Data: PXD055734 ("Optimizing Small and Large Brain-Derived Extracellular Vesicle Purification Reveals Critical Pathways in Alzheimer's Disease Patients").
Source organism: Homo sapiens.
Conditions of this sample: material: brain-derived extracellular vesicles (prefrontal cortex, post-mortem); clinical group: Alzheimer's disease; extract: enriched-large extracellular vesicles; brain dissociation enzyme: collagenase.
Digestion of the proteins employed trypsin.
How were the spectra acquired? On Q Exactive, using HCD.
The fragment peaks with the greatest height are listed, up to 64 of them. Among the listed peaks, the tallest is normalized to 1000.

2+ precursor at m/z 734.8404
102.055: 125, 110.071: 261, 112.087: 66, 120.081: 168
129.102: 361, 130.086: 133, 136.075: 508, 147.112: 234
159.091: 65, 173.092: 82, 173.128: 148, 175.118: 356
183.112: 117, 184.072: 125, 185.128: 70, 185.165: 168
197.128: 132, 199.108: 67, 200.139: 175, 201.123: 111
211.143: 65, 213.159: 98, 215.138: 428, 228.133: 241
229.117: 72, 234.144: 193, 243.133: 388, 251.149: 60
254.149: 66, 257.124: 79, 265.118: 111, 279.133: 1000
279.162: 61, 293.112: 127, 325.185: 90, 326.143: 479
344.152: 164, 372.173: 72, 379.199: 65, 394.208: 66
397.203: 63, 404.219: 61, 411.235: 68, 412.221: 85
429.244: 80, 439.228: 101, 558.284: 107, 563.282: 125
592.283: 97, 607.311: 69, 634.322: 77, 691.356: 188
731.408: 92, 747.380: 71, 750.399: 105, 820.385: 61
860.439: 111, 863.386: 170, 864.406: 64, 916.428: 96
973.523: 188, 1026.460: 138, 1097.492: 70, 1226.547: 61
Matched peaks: 175.118 [y1 +R], 592.283 [y5], 691.356 [y6 +V], 863.386 [y8 +GD], 1026.460 [y9 +Y], 1097.492 [y10 +A], 1226.547 [y11 +E], 243.133 [b2 +IE], 372.173 [b3 +E], 215.138 [a2], 102.055 [immonium E], 112.087 [immonium R-NH3], 136.075 [immonium Y]
Best candidate: IEEAYGDVSGLC[+57.0215]R 0.99
Modifications: carbamidomethylation on C12
Chemical formula: C61H97N17O23S
Monoisotopic mass: 1467.6664 Da
Error: -0.1 ppm
Protein match: Plasma membrane calcium-transporting ATPase 3 (ATP2B3, Q16720)
Organism: Homo sapiens
Order not shown by the fragments: I1-E2, G6-D7, S9-C12